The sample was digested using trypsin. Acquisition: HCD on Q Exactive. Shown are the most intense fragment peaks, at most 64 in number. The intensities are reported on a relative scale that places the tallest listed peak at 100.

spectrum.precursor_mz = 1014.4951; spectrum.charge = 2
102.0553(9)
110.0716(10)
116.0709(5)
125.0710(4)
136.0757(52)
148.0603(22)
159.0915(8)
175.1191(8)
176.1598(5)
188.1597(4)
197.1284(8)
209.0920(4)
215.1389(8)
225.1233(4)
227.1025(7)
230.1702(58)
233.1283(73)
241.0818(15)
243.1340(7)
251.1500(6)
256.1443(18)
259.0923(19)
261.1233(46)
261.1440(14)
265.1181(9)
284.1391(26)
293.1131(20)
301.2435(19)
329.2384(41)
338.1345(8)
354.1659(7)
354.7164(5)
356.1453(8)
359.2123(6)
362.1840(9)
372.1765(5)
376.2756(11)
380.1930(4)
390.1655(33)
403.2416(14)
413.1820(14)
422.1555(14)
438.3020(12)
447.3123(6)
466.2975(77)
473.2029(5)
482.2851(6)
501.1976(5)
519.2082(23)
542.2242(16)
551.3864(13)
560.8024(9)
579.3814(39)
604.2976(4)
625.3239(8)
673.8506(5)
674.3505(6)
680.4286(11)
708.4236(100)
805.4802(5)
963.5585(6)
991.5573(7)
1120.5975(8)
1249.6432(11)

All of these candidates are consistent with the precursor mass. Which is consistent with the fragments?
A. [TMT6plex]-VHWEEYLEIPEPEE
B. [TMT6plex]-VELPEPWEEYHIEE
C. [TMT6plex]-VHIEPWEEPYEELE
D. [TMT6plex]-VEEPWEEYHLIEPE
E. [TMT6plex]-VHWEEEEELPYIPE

C, peptide [TMT6plex]-VHIEPWEEPYEELE. Matched ions (b and y): 3 for A, 2 for B, 13 for C, 2 for D and 3 for E.

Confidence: 99%
Fragment assignments: 148.0603 -> y1, 261.1440 -> y2, 329.2384 -> b1, 466.2975 -> b2, 579.3814 -> b3, 708.4236 -> b4, 805.4802 -> b5, 991.5573 -> b6, 1120.5975 -> b7, 560.8024 -> b7^2, 1249.6432 -> b8, 625.3239 -> b8^2, 673.8506 -> b9^2, 243.1340 -> y2-H2O, 372.1765 -> y3-H2O, 301.2435 -> a1, 438.3020 -> a2, 551.3864 -> a3, 680.4286 -> a4, 963.5585 -> a6, 209.0920 -> int. EP-H2O, 227.1025 -> int. EP, 233.1283 -> int. PY-CO, 241.0818 -> int. EE-H2O, 251.1500 -> int. HI, 256.1443 -> int. PW-CO, 259.0923 -> int. EE, 261.1233 -> int. PY, 265.1181 -> int. YE-CO, 284.1391 -> int. PW, 293.1131 -> int. YE, 338.1345 -> int. EEP-H2O, 356.1453 -> int. EEP, 362.1840 -> int. HIE-H2O, 380.1930 -> int. HIE, 390.1655 -> int. EPY, 413.1820 -> int. EPW, 422.1555 -> int. YEE, 519.2082 -> int. EEPY, 542.2242 -> int. EPWE, 102.0553 -> immonium E, 110.0716 -> immonium H, 136.0757 -> immonium Y, 159.0915 -> immonium W, 230.1702 -> whole tag, 674.3505 -> b9^2 isotope